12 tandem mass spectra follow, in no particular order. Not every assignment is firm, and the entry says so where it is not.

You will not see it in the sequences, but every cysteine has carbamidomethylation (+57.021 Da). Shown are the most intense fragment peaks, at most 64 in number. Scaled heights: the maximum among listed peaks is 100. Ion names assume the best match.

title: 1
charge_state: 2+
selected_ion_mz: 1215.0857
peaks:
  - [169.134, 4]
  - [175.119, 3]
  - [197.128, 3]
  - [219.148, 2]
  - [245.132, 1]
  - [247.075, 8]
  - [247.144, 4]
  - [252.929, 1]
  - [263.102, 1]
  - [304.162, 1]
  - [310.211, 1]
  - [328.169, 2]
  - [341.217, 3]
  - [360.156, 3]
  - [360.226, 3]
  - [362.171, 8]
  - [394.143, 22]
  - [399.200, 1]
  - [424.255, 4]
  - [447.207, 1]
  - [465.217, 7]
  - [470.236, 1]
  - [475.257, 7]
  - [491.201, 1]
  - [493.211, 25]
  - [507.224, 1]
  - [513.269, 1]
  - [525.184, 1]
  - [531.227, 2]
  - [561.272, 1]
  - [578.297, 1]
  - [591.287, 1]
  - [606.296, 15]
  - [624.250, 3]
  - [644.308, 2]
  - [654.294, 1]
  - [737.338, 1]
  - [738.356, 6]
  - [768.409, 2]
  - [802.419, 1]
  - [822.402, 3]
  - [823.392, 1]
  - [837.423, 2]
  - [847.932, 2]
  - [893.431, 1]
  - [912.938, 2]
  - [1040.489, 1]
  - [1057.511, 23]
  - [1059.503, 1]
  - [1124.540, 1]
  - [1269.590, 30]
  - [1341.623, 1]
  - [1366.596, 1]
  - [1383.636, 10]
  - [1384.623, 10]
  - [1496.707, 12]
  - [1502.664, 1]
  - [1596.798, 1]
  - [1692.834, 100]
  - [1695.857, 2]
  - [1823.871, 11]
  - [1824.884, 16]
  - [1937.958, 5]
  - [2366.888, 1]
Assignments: 175.119 y(1) +R; 304.162 y(2) +E; 591.287 y(4) +TW; 738.356 y(5) +F; 837.423 y(6) +V; 1057.511 y(8) +GY; 1269.590 y(10) +PD; 1383.636 y(11) +N; 1496.707 y(12) +L; 1692.834 y(14) +PV; 1823.871 y(15) +M; 247.075 b(2) +MD; 394.143 b(3) +F; 493.211 b(4) +V; 606.296 b(5) +I; 737.338 b(6) +M; 1040.489 y(8)-NH3; 1366.596 y(11)-NH3; 465.217 a(4); 578.297 a(5); 169.134 internal-PV-CO; 197.128 internal-PV; 219.148 internal-FV-CO; 245.132 internal-IM; 247.144 internal-FV; 263.102 internal-DF; 310.211 internal-PVL; 328.169 internal-MPV; 360.226 internal-FVI; 362.171 internal-DFV; 424.255 internal-PVLN; 475.257 internal-DFVI; 1824.884 y(15) isotope
Likeliest peptide: MDFVIMPVLNPDGYVFTWER (99%)
Protein's organism: Nematostella vectensis

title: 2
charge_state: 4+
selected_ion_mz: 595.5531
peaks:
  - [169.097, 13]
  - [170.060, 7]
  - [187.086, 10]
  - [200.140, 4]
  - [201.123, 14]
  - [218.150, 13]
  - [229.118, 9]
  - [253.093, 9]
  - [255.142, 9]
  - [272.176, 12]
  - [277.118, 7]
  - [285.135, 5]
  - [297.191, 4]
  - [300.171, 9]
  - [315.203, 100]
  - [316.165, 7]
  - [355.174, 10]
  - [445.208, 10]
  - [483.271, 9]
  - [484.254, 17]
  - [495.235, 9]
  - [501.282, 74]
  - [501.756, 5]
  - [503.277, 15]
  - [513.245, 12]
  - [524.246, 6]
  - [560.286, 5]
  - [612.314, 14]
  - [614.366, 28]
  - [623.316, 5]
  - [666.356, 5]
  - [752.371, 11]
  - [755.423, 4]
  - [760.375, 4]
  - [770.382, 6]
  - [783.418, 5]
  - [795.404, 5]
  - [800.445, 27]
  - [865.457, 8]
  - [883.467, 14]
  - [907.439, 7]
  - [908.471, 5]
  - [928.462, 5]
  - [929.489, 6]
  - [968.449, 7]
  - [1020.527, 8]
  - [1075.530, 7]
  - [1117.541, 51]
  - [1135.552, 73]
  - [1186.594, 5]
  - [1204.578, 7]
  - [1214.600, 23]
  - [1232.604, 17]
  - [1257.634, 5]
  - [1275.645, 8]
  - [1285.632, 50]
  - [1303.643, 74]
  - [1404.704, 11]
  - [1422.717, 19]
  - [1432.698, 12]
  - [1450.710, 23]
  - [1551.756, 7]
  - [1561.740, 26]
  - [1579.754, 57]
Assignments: 218.150 y(2) +AK; 315.203 y(3) +P; 501.282 y(4) +W; 614.366 y(5) +I; 800.445 y(6) +W; 929.489 y(7) +E; 229.118 b(2) +EV; 513.245 b(4) +FH; 612.314 b(5) +V; 770.382 b(7) +SA; 883.467 b(8) +I; 1020.527 b(9) +H; 1135.552 b(10) +D; 1232.604 b(11) +P; 1303.643 b(12) +A; 1450.710 b(13) +F; 1579.754 b(14) +E; 200.140 y(2)-H2O; 297.191 y(3)-H2O; 483.271 y(4)-H2O; 484.254 y(4)-NH3; 783.418 y(6)-NH3; 495.235 b(4)-H2O; 752.371 b(7)-H2O; 865.457 b(8)-H2O; 501.756 b(9)-H2O++; 1117.541 b(10)-H2O; 1214.600 b(11)-H2O; 1285.632 b(12)-H2O; 1432.698 b(13)-H2O; 1561.740 b(14)-H2O; 201.123 a(2); 1275.645 a(12); 1422.717 a(13); 1551.756 a(14); 169.097 internal-PA; 253.093 internal-HD; 272.176 internal-WI-CO; 277.118 internal-FE; 285.135 internal-FH; 300.171 internal-WI; 316.165 internal-PAF; 355.174 internal-WPA; 445.208 internal-PAFE
Likeliest peptide: EVFHVSAIHDPAFEWIWPAK (99%)
Protein's organism: Nematostella vectensis

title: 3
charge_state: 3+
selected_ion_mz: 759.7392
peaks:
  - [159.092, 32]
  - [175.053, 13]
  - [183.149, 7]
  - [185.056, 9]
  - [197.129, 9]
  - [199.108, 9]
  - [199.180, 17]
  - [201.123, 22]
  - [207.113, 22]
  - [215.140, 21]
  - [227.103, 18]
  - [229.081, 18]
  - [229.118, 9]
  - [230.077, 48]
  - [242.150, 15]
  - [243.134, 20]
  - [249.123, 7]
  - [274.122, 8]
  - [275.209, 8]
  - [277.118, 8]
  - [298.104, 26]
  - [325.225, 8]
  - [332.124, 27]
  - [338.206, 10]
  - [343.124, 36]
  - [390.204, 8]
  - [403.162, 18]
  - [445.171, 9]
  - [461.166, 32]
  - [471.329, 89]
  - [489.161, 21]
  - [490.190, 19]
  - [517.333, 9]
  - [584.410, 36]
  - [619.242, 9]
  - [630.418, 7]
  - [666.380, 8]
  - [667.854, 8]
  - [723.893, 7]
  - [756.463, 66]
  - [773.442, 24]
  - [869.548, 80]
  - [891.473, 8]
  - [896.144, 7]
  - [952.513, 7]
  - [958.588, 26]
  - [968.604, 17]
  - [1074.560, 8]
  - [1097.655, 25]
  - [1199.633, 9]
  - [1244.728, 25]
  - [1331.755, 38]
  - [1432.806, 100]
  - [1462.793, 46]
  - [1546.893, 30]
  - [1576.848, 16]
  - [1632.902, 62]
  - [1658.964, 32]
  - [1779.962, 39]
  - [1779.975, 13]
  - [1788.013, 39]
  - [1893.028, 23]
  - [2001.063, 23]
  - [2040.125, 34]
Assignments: 275.209 y(2) +KK; 471.329 y(4) +PV; 584.410 y(5) +I; 756.463 y(7) +GD; 869.548 y(8) +L; 968.604 y(9) +V; 1097.655 y(10) +E; 1244.728 y(11) +F; 1331.755 y(12) +S; 666.380 y(12)++; 1432.806 y(13) +T; 773.442 y(14)++ +L; 1658.964 y(15) +L; 1788.013 y(16) +E; 229.081 b(2) +[Acetyl]-AD; 343.124 b(3) +N; 490.190 b(4) +F; 619.242 b(5) +E; 197.129 internal-PV; 201.123 internal-EV-CO; 215.140 internal-LT; 229.118 internal-EV; 230.077 internal-DN; 243.134 internal-EL; 249.123 internal-FE-CO; 277.118 internal-FE; 325.225 internal-PVK; 390.204 internal-FEL
Likeliest peptide: [Acetyl]-ADNFELLTSFEVLGDIPVKK (99%)
Protein's organism: Nematostella vectensis

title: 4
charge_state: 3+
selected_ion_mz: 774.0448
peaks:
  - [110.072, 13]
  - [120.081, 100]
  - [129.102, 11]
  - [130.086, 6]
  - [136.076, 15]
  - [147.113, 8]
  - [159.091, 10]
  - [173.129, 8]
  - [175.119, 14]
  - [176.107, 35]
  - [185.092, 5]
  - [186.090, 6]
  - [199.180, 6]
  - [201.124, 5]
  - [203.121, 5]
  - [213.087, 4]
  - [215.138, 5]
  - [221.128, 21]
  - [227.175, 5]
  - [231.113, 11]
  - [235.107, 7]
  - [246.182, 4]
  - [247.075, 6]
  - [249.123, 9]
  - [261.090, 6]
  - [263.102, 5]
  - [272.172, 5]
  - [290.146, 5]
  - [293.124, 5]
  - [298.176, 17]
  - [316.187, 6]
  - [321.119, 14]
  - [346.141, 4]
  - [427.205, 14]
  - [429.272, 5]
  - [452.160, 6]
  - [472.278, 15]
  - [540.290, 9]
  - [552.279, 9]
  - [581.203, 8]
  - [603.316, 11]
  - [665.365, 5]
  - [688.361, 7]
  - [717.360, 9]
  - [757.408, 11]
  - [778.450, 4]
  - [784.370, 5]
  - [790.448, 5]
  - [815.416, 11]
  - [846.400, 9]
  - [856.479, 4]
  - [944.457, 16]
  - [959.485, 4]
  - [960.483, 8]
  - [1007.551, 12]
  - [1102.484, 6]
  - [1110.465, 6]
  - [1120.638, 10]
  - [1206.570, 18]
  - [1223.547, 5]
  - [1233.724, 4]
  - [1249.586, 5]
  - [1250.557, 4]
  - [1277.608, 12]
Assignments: 147.113 y(1) +K; 603.316 y(5); 717.360 y(6) +N; 846.400 y(7) +E; 959.485 y(8) +L; 263.102 b(2) +DF; 129.102 y(1)-H2O; 130.086 y(1)-NH3; 235.107 a(2); 110.072 Imm-H; 120.081 Imm-F
Likeliest peptide: DFLDGHVTTDFILENPDMLK (90%)
Protein's organism: Nematostella vectensis

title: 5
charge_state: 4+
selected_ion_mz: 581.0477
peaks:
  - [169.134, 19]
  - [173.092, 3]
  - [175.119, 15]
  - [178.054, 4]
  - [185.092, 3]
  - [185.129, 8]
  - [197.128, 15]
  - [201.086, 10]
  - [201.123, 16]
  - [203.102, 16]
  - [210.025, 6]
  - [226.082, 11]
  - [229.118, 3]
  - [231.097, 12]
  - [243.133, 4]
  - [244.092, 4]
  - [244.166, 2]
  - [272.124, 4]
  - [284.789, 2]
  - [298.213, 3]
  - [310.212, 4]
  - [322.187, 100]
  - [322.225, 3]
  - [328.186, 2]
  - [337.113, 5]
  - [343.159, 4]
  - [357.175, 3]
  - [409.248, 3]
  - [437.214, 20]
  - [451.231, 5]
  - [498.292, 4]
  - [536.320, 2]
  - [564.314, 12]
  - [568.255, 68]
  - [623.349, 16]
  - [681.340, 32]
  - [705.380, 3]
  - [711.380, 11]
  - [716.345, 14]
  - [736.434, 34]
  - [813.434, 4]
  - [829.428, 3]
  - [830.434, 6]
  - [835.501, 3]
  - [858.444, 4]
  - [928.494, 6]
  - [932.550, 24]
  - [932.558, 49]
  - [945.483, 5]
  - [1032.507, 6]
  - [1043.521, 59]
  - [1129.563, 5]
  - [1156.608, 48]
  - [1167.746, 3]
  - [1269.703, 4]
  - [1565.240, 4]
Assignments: 175.119 y(1) +R; 322.187 y(2) +F; 437.214 y(3) +D; 568.255 y(4) +M; 681.340 y(5) +L; 231.097 b(2) +TE; 716.345 b(6); 829.428 b(7) +I; 928.494 b(8) +V; 1043.521 b(9) +D; 1156.608 b(10) +I; 1269.703 b(11) +L; 203.102 a(2); 201.123 internal-DI-CO; 226.082 internal-EN-H2O; 229.118 internal-DI; 243.133 internal-LE; 244.092 internal-EN; 328.186 internal-IVD; 357.175 internal-LEN
Likeliest peptide: TEEEKVIVDILENQLMDFR (99%)
Protein's organism: Nematostella vectensis

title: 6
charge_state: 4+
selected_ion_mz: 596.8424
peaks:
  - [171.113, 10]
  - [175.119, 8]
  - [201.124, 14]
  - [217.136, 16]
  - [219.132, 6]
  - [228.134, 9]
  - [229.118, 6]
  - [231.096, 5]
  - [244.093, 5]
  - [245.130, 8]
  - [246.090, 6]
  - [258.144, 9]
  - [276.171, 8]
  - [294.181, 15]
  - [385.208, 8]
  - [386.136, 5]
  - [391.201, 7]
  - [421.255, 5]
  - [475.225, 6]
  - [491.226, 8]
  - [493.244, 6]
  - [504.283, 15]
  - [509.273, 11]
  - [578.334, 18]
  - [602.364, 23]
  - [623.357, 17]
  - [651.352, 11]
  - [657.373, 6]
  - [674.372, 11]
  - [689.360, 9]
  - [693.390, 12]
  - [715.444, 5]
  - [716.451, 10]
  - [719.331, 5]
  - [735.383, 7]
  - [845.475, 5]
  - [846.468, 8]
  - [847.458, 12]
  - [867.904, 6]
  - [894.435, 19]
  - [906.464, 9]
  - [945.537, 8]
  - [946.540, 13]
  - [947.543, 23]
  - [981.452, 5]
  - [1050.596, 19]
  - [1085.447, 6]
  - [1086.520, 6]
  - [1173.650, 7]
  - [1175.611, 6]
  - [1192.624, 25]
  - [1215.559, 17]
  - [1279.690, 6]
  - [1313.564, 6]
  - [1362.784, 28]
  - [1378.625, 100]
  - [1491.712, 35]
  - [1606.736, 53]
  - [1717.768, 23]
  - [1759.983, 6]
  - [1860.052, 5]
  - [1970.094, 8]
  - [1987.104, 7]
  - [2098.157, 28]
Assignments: 693.390 y(6); 1050.596 y(9) +PFL; 1362.784 y(12) +PSK; 1759.983 y(15) +LFH; 1987.104 y(17) +QV; 171.113 b(2) +GL; 258.144 y(2)-NH3; 1970.094 y(17)-NH3; 2098.157 y(18)-NH3; 509.273 b(5)-NH3
Likeliest peptide: GLVQQVLFHPSKPFLFVATQK (90%)
Protein's organism: Nematostella vectensis

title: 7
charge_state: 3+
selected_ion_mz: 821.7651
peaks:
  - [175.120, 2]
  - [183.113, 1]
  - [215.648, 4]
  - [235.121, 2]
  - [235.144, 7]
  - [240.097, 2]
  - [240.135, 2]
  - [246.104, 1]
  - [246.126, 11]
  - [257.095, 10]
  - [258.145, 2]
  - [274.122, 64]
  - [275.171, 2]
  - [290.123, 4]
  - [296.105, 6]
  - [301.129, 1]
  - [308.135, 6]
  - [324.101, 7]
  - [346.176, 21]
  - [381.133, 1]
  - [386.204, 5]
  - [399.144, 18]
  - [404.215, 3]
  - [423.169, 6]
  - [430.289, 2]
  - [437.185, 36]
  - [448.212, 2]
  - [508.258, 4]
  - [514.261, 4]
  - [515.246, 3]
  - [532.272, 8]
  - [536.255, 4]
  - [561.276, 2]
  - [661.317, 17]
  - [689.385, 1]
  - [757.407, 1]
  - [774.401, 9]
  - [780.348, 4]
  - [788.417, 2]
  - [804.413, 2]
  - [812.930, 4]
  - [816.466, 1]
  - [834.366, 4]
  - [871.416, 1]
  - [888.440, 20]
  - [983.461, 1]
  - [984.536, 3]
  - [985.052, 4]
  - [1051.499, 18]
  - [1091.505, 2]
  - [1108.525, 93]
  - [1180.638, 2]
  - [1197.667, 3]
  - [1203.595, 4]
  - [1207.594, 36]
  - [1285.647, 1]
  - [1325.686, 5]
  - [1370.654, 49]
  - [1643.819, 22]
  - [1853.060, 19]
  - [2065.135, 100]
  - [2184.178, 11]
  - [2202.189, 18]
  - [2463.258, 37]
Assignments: 175.120 y(1) +R; 430.289 y(3) +VR; 215.648 y(3)++; 816.466 y(7); 1197.667 y(11); 1853.060 y(18); 984.536 y(19)++ +D; 2065.135 y(20) +P; 2202.189 y(21) +H; 399.144 b(3) +TCH; 1180.638 y(11)-NH3; 2184.178 y(21)-H2O; 381.133 b(3)-H2O; 834.366 b(8)-H2O; 2463.258 parent
Likeliest peptide: TCHPDGAILVTTPQGVAISDVRR (90%)
Protein's organism: Nematostella vectensis

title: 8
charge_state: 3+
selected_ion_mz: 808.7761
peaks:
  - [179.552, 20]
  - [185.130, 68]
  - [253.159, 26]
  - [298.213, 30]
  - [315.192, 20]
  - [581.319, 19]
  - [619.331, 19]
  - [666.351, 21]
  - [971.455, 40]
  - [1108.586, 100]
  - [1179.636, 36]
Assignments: 619.331 y(10)++; 185.130 b(2) +AL; 298.213 b(3) +I
Likeliest peptide: ALIAFANRSKDVEWVSFLTTR (60%)

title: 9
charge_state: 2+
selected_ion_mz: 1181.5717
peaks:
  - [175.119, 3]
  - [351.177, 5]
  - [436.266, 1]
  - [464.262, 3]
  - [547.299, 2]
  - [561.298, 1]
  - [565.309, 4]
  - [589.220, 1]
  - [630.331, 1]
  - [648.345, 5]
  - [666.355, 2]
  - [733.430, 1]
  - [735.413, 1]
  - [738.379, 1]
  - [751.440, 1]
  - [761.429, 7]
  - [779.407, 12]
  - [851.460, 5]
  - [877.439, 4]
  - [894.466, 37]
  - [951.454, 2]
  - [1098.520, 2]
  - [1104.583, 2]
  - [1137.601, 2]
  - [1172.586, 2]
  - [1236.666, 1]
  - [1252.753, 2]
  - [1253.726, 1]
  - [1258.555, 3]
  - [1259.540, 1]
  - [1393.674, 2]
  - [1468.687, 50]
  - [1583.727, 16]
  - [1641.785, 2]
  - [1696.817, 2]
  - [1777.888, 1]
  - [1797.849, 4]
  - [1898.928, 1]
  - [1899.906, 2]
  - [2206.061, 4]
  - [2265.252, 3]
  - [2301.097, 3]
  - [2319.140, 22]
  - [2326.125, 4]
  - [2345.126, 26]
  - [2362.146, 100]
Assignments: nothing assigned
Likeliest peptide: unknown

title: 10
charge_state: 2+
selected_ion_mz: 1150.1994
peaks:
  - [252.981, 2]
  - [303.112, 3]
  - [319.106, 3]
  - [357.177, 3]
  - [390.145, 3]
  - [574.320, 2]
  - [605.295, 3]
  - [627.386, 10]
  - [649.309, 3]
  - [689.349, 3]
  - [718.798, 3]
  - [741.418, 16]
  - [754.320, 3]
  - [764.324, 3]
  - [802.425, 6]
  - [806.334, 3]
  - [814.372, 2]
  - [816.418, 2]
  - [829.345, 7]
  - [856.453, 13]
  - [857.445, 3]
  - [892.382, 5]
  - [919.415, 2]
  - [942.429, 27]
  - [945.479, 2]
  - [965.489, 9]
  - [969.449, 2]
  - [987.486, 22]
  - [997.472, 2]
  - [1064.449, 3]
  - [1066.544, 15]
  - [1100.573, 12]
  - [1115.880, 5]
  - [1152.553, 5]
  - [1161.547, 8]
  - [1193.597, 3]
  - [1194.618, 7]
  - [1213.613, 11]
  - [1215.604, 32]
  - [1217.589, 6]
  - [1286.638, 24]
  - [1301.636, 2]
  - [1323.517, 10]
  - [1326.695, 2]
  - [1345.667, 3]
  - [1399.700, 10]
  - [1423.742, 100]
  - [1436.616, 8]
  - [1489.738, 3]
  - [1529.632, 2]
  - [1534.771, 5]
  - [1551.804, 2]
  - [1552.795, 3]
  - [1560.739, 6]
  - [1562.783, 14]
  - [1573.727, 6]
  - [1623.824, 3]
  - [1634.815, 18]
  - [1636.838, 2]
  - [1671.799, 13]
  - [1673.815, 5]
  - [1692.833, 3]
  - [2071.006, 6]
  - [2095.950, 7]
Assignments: nothing assigned
Likeliest peptide: no peptide assigned

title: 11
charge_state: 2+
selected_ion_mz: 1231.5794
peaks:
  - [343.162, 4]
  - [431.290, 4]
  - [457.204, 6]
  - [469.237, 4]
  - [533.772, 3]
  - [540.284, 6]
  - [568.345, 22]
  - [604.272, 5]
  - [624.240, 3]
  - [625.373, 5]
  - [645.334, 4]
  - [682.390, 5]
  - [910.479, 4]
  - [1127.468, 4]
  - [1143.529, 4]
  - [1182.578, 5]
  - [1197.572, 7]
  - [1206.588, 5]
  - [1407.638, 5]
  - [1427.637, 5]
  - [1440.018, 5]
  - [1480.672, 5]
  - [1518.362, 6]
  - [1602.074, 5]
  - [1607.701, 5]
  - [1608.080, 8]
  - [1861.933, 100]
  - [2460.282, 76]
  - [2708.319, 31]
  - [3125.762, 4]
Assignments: nothing assigned
Likeliest peptide: no reliable match

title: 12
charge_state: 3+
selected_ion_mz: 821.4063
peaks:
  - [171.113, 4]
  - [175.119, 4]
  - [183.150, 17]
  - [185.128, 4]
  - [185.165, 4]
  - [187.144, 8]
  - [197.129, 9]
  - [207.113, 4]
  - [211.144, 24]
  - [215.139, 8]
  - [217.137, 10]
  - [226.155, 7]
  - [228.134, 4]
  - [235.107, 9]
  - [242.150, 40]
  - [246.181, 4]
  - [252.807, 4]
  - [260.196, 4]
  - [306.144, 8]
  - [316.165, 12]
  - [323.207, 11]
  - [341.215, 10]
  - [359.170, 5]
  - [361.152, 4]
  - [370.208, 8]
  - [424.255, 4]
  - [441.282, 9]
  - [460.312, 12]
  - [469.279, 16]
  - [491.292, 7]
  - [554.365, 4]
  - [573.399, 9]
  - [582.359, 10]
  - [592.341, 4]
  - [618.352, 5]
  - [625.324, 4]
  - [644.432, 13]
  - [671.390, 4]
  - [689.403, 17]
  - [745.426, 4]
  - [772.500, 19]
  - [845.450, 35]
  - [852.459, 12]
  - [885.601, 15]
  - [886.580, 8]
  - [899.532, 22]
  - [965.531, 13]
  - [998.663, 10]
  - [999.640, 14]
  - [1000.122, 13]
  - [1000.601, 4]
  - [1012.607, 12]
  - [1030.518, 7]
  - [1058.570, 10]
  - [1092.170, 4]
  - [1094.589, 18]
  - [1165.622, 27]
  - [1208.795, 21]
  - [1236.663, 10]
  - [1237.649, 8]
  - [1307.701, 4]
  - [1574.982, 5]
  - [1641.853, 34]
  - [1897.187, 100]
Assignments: nothing assigned
Likeliest peptide: not identified

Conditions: The sample analysed here came from Nematostella vectensis. Cleaved with trypsin. The instrument was Q Exactive. The peak lists were processed by MaxQuant, which moves fragments of known charge to their 1+ m/z.